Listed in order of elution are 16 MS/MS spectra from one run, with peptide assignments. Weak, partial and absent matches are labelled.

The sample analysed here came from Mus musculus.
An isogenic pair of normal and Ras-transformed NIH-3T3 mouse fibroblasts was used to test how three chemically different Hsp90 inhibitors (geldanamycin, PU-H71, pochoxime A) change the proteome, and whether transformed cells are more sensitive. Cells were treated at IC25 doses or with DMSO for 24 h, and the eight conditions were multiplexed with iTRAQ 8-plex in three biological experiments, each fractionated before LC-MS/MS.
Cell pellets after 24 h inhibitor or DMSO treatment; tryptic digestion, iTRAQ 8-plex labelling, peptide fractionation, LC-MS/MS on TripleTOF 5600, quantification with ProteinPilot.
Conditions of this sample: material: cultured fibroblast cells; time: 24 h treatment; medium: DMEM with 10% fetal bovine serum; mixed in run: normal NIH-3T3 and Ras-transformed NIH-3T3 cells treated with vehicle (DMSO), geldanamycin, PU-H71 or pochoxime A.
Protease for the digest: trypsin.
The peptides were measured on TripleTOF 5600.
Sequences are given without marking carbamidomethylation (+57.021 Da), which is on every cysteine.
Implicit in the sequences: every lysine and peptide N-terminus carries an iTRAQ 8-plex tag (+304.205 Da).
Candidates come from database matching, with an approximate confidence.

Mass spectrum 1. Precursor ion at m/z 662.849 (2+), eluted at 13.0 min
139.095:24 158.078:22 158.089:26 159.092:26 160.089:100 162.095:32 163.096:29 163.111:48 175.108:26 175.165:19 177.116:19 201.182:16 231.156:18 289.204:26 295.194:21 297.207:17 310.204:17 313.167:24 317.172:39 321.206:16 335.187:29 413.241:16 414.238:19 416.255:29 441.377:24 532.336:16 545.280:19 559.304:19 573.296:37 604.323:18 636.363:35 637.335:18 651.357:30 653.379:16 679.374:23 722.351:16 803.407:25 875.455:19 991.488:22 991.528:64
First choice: not identified

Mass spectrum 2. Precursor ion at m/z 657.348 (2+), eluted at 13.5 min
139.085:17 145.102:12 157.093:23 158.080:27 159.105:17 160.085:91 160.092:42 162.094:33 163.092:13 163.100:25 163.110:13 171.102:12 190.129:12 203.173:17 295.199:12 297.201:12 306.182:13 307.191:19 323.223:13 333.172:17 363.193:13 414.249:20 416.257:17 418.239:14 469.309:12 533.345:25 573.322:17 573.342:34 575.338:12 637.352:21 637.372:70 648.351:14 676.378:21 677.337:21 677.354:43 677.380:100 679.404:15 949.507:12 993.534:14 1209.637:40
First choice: no reliable match

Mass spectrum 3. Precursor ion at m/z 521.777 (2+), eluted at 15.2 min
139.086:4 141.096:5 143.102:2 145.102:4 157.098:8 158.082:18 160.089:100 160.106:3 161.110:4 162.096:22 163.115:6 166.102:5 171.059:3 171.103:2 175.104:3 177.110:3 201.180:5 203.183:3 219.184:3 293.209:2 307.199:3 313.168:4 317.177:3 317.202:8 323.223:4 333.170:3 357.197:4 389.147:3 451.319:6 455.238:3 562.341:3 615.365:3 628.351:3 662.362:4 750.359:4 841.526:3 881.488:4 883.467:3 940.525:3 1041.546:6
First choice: not identified

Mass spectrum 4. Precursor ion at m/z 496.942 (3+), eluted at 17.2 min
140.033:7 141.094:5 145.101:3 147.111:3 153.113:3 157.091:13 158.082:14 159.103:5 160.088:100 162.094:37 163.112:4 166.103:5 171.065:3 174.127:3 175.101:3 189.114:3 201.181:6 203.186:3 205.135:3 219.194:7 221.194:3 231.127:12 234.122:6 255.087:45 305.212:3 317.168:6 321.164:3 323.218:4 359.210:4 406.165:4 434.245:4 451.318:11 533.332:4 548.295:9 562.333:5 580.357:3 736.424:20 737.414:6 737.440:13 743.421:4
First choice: not identified

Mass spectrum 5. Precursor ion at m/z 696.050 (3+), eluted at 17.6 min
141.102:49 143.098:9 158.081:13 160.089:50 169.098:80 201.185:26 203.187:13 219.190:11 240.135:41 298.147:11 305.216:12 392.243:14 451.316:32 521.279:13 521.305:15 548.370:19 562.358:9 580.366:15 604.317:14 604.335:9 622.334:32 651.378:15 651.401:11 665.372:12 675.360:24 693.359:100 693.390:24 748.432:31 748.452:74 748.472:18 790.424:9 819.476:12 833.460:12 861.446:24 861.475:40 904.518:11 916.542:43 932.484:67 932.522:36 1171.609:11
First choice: unidentified

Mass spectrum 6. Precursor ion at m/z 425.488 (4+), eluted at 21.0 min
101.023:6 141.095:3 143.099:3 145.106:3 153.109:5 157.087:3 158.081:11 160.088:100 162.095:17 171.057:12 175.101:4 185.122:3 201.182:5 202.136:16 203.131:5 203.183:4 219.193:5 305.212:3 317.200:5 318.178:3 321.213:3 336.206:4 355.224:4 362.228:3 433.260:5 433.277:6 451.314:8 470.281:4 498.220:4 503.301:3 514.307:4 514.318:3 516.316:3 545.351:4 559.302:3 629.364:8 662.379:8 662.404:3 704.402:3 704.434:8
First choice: no peptide assigned

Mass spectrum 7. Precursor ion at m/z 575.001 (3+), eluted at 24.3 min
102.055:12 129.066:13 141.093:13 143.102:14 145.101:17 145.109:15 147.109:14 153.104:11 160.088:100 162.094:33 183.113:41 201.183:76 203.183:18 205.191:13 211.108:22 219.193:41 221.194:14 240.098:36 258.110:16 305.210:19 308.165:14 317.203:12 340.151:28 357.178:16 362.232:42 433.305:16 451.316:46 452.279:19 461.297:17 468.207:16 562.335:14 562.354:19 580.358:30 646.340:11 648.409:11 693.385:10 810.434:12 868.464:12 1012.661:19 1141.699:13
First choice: unknown

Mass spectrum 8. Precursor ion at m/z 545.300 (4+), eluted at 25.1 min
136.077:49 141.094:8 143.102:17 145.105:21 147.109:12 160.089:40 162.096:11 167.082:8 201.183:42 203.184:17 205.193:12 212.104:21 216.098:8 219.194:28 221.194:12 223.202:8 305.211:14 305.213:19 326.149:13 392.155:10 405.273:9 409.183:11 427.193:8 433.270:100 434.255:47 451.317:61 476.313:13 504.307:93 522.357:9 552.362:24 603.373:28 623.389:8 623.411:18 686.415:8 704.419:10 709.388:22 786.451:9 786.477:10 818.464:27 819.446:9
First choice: unidentified

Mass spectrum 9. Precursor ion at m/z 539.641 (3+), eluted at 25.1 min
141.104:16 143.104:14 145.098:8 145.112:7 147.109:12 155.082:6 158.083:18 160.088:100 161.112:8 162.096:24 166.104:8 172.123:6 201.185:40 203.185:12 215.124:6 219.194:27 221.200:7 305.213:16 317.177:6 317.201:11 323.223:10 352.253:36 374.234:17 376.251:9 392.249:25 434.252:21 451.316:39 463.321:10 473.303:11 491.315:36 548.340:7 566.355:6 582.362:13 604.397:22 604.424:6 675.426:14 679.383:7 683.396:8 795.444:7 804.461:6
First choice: not identified

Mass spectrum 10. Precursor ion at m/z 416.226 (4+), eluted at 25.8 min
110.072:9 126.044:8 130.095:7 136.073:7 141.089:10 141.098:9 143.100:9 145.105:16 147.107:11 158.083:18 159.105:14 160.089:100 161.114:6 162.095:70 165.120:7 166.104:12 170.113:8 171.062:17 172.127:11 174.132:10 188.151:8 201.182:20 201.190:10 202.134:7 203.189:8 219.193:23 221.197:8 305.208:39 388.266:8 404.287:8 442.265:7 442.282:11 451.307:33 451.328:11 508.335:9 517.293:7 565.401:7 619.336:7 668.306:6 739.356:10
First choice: no confident match

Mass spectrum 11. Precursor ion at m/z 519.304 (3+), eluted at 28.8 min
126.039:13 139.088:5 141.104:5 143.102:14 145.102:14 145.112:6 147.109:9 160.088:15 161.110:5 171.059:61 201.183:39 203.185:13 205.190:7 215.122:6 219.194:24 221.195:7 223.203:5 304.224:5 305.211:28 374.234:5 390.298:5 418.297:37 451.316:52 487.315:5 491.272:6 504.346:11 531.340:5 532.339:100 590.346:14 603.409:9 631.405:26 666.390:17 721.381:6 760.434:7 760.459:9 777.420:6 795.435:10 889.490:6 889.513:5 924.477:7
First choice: unassigned

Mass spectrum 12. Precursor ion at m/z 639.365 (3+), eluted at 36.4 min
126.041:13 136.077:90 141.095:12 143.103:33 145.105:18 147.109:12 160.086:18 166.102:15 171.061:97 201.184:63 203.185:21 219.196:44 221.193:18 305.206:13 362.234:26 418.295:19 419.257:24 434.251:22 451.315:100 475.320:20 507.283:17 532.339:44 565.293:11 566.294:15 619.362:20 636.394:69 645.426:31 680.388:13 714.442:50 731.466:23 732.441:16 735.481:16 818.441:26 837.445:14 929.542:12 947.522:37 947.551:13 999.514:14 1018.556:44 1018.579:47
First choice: unidentified

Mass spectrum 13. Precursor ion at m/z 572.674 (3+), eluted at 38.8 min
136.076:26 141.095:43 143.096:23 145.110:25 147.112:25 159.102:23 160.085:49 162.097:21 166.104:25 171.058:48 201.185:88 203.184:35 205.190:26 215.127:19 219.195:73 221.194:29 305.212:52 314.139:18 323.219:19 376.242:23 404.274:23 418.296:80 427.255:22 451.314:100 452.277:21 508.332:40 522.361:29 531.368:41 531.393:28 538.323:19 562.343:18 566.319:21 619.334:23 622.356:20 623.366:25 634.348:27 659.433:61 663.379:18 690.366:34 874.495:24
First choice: no confident match

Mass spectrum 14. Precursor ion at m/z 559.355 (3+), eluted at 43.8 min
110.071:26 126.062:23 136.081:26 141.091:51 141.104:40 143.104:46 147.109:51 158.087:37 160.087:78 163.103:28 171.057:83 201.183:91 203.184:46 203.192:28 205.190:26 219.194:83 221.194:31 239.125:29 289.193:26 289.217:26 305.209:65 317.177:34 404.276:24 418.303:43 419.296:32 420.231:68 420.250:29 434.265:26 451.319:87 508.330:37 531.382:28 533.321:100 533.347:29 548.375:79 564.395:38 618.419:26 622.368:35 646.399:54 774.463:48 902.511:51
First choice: DLLQQLLPK, fairly high
Molecular formula: C63[13C]14H134N18[15N]2O20; Taxon: Mus musculus
Peak labels: 305.209 = intact tag; 420.231 = b1; 451.319 = y1; 533.321 = b2; 548.375 = y2; 618.419 = a3; 646.399 = b3; 774.463 = b4; 902.511 = b5

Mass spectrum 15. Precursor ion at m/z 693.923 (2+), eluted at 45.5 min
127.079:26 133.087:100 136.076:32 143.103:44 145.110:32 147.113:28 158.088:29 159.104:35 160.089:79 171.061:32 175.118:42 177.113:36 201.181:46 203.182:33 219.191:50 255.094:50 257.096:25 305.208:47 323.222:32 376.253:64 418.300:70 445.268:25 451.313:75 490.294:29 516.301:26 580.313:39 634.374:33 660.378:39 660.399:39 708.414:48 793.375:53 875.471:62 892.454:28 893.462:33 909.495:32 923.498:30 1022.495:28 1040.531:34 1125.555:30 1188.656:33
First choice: no reliable match

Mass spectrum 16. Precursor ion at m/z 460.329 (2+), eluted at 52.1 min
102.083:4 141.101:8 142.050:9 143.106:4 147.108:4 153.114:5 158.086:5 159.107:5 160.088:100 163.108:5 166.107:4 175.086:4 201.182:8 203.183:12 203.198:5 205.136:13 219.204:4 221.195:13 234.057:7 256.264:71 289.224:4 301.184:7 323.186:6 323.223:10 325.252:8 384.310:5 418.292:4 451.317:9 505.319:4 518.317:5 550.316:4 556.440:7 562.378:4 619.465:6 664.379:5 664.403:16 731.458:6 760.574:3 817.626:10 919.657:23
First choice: no confident match